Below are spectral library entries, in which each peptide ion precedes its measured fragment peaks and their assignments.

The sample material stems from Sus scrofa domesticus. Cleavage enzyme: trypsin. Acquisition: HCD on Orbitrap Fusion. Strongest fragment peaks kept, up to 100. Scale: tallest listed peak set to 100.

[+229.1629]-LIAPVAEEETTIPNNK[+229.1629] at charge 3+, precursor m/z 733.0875
102.055/9.8 Imm-E
167.081/4.9
169.133/1.8 internal-PV-CO
173.092/3.2 internal-AE-CO
173.494/6.3
185.092/7.1
195.076/6.9
197.128/1.0 internal-PV
201.086/12.5 internal-AE
212.103/3.3 internal-PN
213.086/4.0 internal-ET-H2O
230.170/23.4 cleaved tag
231.097/2.7 internal-ET
241.081/11.2 internal-EE-H2O
248.180/1.1
259.092/13.5 internal-EE
268.165/2.2 internal-APV
278.113/3.5
296.124/2.7
312.119/1.7 internal-AEE-H2O
312.717/9.9
313.243/1.7
315.259/2.4 a(1)+
320.186/1.1
324.118/3.0
326.145/1.1 internal-PNN
330.129/5.6 internal-AEE
330.270/1.1
334.184/2.0
342.129/3.1
342.697/3.2 y(4)-NH3++
343.254/9.2 b(1)+
348.254/1.7
351.210/10.2 y(4)++
352.113/1.1
362.251/7.9
370.124/2.0 internal-EEE-H2O
376.275/9.3 y(1)+
388.135/2.1 internal-EEE
397.208/2.6 internal-PVAE
397.770/15.0
407.155/2.6
425.166/1.3
428.343/2.3 a(2)+
456.338/13.6 b(2)+
459.171/1.2 internal-AEEE
462.291/5.0
473.292/1.7 y(2)-NH3+
490.318/12.9 y(2)+
499.380/1.4 a(3)+
526.251/2.0 internal-PVAEE
526.372/1.7
527.375/44.0 b(3)+
587.334/2.9 y(3)-NH3+
604.360/14.8 y(3)+
615.330/3.1
624.427/3.9 b(4)+
655.293/1.2 internal-PVAEEE
656.392/1.3
666.426/1.1
683.389/1.8
684.386/6.1 y(4)-NH3+
695.500/5.2 a(5)+
700.409/3.2
701.413/100.0 y(4)+
714.951/2.8
722.494/2.2
723.495/47.0 b(5)+
730.394/1.6
766.537/2.0 a(6)+
790.500/1.7
794.531/34.8 b(6)+
806.995/1.5
814.496/4.8 y(5)+
831.437/1.2
859.433/2.9
895.578/1.6 a(7)+
915.542/1.8 y(6)+
923.574/24.5 b(7)+
1016.587/1.1 y(7)+
1029.537/1.4
1052.615/11.2 b(8)+
1181.656/4.4 b(9)+
1365.739/2.3 b(11)-H2O+
Probability: 99%

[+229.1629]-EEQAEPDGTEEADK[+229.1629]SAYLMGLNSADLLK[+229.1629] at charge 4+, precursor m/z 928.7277
102.055/4.3 Imm-E
104.053/5.7 Imm-M
136.075/8.4 Imm-Y
143.118/4.0
173.092/3.9
173.494/29.9
202.082/6.5
213.087/3.5
226.118/4.0
230.170/41.8 cleaved tag
248.181/4.4
274.103/3.8 internal-DGT
359.212/6.9 b(1)+
375.272/4.0
376.275/100.0 y(1)+
388.146/5.2 internal-NSAD
487.307/4.1
488.255/9.0 b(2)+
489.359/53.3 y(2)+
500.197/4.5 internal-PDGTE
505.318/36.0
517.977/4.0
586.784/4.1
594.013/26.8
602.443/28.4 y(3)+
616.312/18.5 b(3)+
618.401/15.1
622.903/3.6
629.239/4.3 internal-PDGTEE
630.302/3.7
643.035/4.7
656.814/5.4
657.316/6.1
659.356/5.6 a(4)+
665.819/5.2
686.050/19.3
687.350/23.6 b(4)+
705.433/19.3
717.469/36.6 y(4)+
718.725/3.6
724.065/32.4
740.942/11.4
747.852/3.6
752.409/5.6
757.746/13.8
761.404/6.4
767.078/51.6
767.412/88.1
776.461/11.7
788.397/10.2 a(5)+
788.506/19.6 y(5)+
792.465/23.4
804.393/3.8
805.418/3.8
810.758/13.6
811.092/28.4
816.392/87.4 b(5)+
828.763/4.9
833.001/7.1
833.503/8.7
834.437/15.4
853.780/3.5
856.445/4.1
862.115/14.5
862.451/32.3
868.453/6.1
875.538/15.3 y(6)+
879.495/19.2
886.129/7.8
890.516/29.3
964.047/3.9
966.527/25.2
989.581/14.1 y(7)+
994.479/8.9 b(14)++
1019.549/3.8
1028.468/14.0 b(7)+
1028.572/11.3
1037.565/17.6
1037.990/4.8 b(15)++
1059.513/4.7
1064.510/4.6 b(16)-H2O++
1073.510/12.6 b(16)++
1085.591/6.9
1086.090/11.5
1108.600/6.7
1141.048/5.4
1150.114/13.4
1150.614/26.8
1155.041/14.9 b(17)++
1159.686/4.5 y(9)+
1198.090/4.6
1210.644/3.6
1211.583/11.3 b(18)++
1216.132/9.3
1251.658/6.5
1277.102/4.0 b(19)++
1277.601/7.3 b(19)++ 13C
1305.612/5.9 b(20)++
Probability: 99%

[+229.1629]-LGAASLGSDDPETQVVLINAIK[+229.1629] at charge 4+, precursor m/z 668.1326
101.071/6.6 Imm-Q
102.055/17.6 Imm-E
110.071/23.2
120.081/16.1
155.081/7.6
173.092/7.5
173.128/10.2
173.490/27.9
173.500/6.5
198.087/8.8
201.086/18.7
201.123/8.0
213.087/7.0
215.139/12.8
227.102/14.9
228.134/6.8
230.113/7.7 internal-AAS
230.170/63.0 cleaved tag
241.081/13.3
243.133/20.6
248.180/16.3
249.098/7.3
254.149/6.5
259.092/16.2
267.108/12.1
306.189/9.3
310.139/14.2 internal-PET-H2O
312.118/11.2
315.259/8.1 a(1)+
328.150/8.7 internal-PET
330.129/7.7
343.254/20.3 b(1)+
357.223/8.9
376.275/100.0 y(1)+
391.733/47.9
400.275/6.5 b(2)+
400.739/11.0
414.724/35.5
427.252/13.8
433.296/41.7
456.208/13.3 internal-PETQ
471.312/20.6 b(3)+
472.296/55.9
479.244/8.0
489.359/50.7 y(2)+
535.786/8.9
542.349/35.0 b(4)+
546.381/6.7
555.276/14.0 internal-PETQV
557.386/6.9
560.396/32.4 y(3)+
562.339/45.6
562.792/12.5
579.302/13.4
585.380/48.5
598.310/8.1
601.387/8.6 a(5)+
602.404/11.2
611.370/36.5 b(5)-H2O+
614.821/22.1
629.381/78.8 b(5)+
646.406/7.9
654.345/9.4 internal-PETQVV
657.411/8.6 y(4)-NH3+
673.371/8.6
674.438/49.5 y(4)+
679.341/14.0
691.381/58.0
699.459/9.9
713.438/36.1
714.861/18.7
724.455/7.7 b(6)-H2O+
742.464/21.2 b(6)+
761.434/12.5
769.385/14.9
770.378/6.7
770.497/10.0 y(5)-NH3+
779.381/10.2
782.459/47.9
787.521/17.3 y(5)+
799.485/19.2 b(7)+
800.471/43.8
828.439/47.1
834.901/7.1
843.508/10.3
853.495/18.4
871.506/64.0
899.537/7.2
900.606/15.9 y(6)+
957.481/24.4
984.588/13.9
987.516/10.0
999.675/11.5 y(7)+
1001.544/7.8 b(9)+
1028.578/17.0
1071.556/8.8
1072.551/16.0
1098.558/9.0 b(10)-H2O+
1116.569/26.8 b(10)+
1157.596/11.5
Probability: 99%